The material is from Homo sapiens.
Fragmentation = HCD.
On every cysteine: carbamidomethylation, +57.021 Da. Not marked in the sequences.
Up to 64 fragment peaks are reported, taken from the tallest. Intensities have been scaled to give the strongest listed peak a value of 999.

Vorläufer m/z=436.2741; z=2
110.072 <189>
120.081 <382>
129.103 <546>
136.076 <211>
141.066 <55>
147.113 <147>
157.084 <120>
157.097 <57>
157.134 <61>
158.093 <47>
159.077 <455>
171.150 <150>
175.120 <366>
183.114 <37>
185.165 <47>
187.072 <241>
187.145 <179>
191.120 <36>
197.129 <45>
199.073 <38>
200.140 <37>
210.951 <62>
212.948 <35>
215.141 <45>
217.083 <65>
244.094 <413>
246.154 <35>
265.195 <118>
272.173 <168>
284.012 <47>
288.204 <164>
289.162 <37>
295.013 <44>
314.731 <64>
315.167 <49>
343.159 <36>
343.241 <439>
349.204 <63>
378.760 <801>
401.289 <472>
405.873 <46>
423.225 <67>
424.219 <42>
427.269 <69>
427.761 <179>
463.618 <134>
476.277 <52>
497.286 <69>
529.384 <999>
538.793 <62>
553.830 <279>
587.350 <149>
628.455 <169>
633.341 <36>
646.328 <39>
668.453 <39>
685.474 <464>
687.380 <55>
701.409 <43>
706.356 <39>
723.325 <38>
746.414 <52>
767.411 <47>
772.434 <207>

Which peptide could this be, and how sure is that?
{"EGGVKIIR": "90%", "GEGVKIIR": "10%"}

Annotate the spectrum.
internal GV-CO	129.10
internal GV	157.10
y1-NH3	158.09
a2	159.08
y1	175.12
b2	187.07
b3	244.09
y4²⁺	265.20
y2	288.20
y5²⁺	314.73
a4	315.17
b4	343.16
y6²⁺	343.24
y3	401.29
precursor-H2O²⁺	427.27
precursor-NH3²⁺	427.76
y4	529.38
y5	628.46
y6-NH3	668.45
y6	685.47

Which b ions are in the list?
b2, b3 and b4.

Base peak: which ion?
m/z 529.384 is y4: the last 4 residues (KIIR), charge 1+.

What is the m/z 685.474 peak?
The ion y6 gives the peak at m/z 685.474; it corresponds to the last 6 residues (GVKIIR), charge 1+.

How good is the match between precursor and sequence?
The expected m/z is 436.2716, making the error +5.7 ppm.